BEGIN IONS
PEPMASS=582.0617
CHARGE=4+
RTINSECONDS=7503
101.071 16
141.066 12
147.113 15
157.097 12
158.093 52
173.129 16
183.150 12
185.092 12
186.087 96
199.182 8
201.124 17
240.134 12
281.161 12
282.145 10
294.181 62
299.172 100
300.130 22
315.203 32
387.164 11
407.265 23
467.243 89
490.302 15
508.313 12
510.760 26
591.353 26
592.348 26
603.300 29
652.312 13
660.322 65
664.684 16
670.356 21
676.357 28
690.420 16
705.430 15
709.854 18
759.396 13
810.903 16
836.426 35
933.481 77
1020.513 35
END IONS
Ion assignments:
147.113,y_1
315.203,y_3
836.426,y_8
933.481,y_9
467.243,y_9++
1020.513,y_10
510.760,y_10++
603.300,y_12++
660.322,y_13++
709.854,y_14++
810.903,y_16++
676.357,y_20+++
186.087,b_2
299.172,b_3
592.348,b_6
705.430,b_7
201.124,y_2-NH3
281.161,b_3-H2O
282.145,b_3-NH3
158.093,a_2
157.097,int. SP-CO
185.092,int. SP
240.134,int. APA
294.181,int. PPV
300.130,int. NGQ
387.164,int. NGQS
407.265,int. LPPV
508.313,int. PPVLT
101.071,imm(Q)
Best candidate: NALPPVLTTVNGQSPPEHSAPAK (99%)
Calculated monoisotopic mass: 2324.2125 Da
Precursor error: +2.2 ppm
Bond coverage: 12 of 22
Taxon: Homo sapiens
Precursor neutral mass: 2324.218 Da
Residues whose order the peaks leave open: N1-A2, P4-V6, G12-Q13, P16-A20, P21-A22

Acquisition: Material from Homo sapiens was analysed. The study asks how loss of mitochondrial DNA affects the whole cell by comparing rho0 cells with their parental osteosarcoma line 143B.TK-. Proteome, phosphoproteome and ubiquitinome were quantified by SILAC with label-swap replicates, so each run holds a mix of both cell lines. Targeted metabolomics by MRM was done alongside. Conditions of this sample: material: cells; strain: 143B.TK- and its rho0 derivative (mixed); method: SILAC labelling, Q Exactive; silac mix: rho0 cells versus parental 143B.TK- cells. Cleaved with trypsin. Frag. method: HCD.